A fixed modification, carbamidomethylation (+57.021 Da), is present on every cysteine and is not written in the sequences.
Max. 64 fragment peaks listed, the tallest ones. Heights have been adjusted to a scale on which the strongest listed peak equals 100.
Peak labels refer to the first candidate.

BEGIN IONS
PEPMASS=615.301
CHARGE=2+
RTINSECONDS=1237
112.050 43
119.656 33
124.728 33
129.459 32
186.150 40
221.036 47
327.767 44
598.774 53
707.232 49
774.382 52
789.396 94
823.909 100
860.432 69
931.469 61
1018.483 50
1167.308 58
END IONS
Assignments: 789.396 y8, 860.432 y9 +A, 931.469 y10 +A, 1018.483 y11 +S
Sequences that fit: {"NPSAAAANPMASK": 0.90}
Modifications: none | Monoisotopic mass: 1228.5870 Da | Explained intensity: 32% | Cleavages seen: 4 of 12 | Organism: Ferrimicrobium acidiphilum | Observed mass: 1228.587 Da

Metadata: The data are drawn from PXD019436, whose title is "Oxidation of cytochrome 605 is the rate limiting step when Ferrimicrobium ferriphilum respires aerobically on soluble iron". Taxonomy: Ferrimicrobium acidiphilum DSM 19497. Experimental condition: strain: DSM 19497; material: cells. The protease here was trypsin. Tandem mass spectra were obtained on Orbitrap Fusion by means of HCD fragmentation.